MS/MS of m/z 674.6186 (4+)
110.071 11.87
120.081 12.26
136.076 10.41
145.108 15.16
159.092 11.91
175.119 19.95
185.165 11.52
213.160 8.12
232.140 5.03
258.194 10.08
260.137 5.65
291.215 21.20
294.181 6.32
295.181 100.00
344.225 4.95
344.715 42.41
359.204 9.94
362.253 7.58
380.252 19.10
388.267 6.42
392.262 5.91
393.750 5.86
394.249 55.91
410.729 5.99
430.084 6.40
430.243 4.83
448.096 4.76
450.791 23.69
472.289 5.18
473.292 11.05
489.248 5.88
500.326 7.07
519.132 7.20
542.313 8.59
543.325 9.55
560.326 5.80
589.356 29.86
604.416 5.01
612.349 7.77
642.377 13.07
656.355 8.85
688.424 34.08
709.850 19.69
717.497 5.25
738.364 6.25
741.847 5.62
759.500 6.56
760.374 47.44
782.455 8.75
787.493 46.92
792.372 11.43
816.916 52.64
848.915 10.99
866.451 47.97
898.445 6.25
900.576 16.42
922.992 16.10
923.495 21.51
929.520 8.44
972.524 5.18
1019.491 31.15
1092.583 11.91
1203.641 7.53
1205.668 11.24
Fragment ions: 175.119 y1; 741.847 y13²⁺; 792.372 y14²⁺; 848.915 y15²⁺; 898.445 y16²⁺; 589.356 b3; 295.181 b3²⁺; 688.424 b4; 344.715 b4²⁺; 787.493 b5; 394.249 b5²⁺; 900.576 b6; 450.791 b6²⁺; 500.326 b7²⁺; 359.204 y3-CH4SO; 1019.491 y10-CH4SO; 709.850 y13-CH4SO²⁺; 760.374 y14-CH4SO²⁺; 816.916 y15-CH4SO²⁺; 866.451 y16-CH4SO²⁺; 759.500 a5; 185.165 int VI-CO; 213.160 int VI; 120.081 F immonium; 159.092 W immonium; 145.108 intact tag
Suggested sequence: [+144.1021]-K[+144.1021]GDVVIVLTGWRPGSGFTNTM[+15.9949]R
Reliability: fairly confident
Other contenders: -
Modifications: an iTRAQ 4-plex tag on the N-terminus, an iTRAQ 4-plex tag on K1 and oxidation on M21
Formula: C114[13C]6H195N33[15N]2O33S
Calculated mass: 2694.4519 Da
Error: -2.5 ppm
Backbone bonds with an ion: 8 of 21
Measured neutral mass: 2694.445 Da
Residues the ladder does not order: K1-D3, G10-M21

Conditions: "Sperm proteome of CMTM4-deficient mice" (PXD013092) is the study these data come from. Source organism: Mus musculus. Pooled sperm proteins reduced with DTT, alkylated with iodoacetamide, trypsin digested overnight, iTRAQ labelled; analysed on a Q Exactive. Sample conditions: material: sperm; itraq mix: Cmtm4 knockout and wild type. For digestion, trypsin was used. The mass spectrometer was Q Exactive.